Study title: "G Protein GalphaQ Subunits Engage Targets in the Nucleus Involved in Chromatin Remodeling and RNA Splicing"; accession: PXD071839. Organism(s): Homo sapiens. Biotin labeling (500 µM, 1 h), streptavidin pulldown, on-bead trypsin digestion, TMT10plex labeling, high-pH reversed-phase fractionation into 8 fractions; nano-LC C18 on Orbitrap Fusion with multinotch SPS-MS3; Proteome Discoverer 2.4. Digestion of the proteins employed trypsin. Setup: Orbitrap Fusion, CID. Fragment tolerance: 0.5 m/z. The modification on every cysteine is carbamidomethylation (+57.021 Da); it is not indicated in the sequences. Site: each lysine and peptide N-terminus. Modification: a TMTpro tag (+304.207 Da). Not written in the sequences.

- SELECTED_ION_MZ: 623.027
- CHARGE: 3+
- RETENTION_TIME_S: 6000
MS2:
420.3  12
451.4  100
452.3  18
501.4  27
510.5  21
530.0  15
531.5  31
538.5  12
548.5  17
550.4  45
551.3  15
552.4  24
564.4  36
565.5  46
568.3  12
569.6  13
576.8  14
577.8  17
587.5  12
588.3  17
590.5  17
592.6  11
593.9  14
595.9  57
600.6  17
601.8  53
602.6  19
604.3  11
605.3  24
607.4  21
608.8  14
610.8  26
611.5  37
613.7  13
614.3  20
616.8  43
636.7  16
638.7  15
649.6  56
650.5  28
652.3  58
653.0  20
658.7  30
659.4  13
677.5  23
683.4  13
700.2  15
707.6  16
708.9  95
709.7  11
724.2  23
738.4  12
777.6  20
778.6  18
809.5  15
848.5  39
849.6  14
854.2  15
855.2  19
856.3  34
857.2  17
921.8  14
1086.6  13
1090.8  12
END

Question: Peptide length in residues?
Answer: Residues: 12.

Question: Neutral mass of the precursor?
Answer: Computed: 1866.059 Da. Method: (m/z − 1.00728) × 3.

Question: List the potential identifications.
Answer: VCNVAPIAGETK
Estimated probability: 98%
Alternative assignments: none in contention

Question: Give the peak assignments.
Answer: 451.4 [y1+] | 552.4 [y2+] | 738.4 [y4+] | 809.5 [y5+] | 510.5 [y7++] | 1090.8 [y8+] | 652.3 [y10++] | 564.4 [b2+] | 848.5 [b5+] | 530.0 [b7++] | 565.5 [b8++] | 593.9 [b9++] | 658.7 [b10++] | 708.9 [b11++] | 649.6 [b10-H2O++] | 452.3 [y1+ isotope] | 849.6 [b5+ isotope]

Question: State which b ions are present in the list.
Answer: b2, b5, b7, b8, b9, b10 and b11.

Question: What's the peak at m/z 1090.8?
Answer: mz=1090.8; ion=y8+; description=the last 8 residues (APIAGETK), charge 1+

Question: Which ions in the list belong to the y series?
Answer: y1, y2, y4, y5, y7, y8 and y10.

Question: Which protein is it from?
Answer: Nucleolar GTP-binding protein 2 (GNL2, Q13823), residues 335 to 346.